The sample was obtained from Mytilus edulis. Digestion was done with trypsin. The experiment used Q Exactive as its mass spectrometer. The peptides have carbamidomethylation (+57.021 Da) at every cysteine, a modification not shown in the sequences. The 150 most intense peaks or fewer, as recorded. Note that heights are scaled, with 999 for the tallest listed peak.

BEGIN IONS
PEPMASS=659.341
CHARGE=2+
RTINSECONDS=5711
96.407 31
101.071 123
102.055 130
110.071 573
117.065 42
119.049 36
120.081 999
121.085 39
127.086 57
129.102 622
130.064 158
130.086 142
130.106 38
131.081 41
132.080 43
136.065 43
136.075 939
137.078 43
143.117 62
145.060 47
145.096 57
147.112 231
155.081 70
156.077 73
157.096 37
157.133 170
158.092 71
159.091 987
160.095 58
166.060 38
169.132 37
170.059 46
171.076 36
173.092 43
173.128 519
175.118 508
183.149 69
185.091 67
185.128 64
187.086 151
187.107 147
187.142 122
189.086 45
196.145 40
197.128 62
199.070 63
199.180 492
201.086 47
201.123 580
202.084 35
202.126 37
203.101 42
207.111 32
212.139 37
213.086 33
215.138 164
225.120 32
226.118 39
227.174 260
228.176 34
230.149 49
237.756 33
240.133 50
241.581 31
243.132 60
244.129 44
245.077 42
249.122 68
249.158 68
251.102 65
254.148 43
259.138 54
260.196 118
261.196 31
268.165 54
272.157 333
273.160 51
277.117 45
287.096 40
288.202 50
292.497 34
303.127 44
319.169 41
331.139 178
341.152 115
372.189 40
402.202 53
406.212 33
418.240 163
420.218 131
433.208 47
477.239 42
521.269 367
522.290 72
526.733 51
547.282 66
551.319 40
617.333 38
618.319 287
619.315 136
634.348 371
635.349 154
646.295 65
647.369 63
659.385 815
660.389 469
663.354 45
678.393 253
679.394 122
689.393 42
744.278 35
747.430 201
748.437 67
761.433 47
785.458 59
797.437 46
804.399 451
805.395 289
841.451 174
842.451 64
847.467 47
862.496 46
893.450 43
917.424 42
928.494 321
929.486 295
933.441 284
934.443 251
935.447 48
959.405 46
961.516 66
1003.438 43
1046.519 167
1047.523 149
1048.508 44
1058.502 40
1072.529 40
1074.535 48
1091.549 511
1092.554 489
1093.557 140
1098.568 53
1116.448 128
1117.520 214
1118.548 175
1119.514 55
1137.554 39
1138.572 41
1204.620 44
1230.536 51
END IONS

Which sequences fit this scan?
SLALEWAESGVR [firm]

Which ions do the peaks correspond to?
y1 = 175.118, y4 = 418.240, y5 = 547.282, y6 = 618.319, y7 = 804.399, y8 = 933.441, y9 = 1046.519, b2 = 201.123, b3 = 272.157, y1-NH3 = 158.092, b3-H2O = 254.148, a2 = 173.128, int SGV-H2O = 226.118, int SGV = 244.129, E immonium = 102.055, W immonium = 159.091, W immonium 13C = 160.095, b2 13C = 202.126, b3 13C = 273.160, y7 13C = 805.395, y8 13C = 934.443, y8 13C2 = 935.447, y9 13C = 1047.523

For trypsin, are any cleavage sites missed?
Zero missed sites.

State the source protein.
Peroxisomal trans-2-enoyl-CoA reductase (MEDL_38886, A0A8S3T5D4), residues 137 to 148.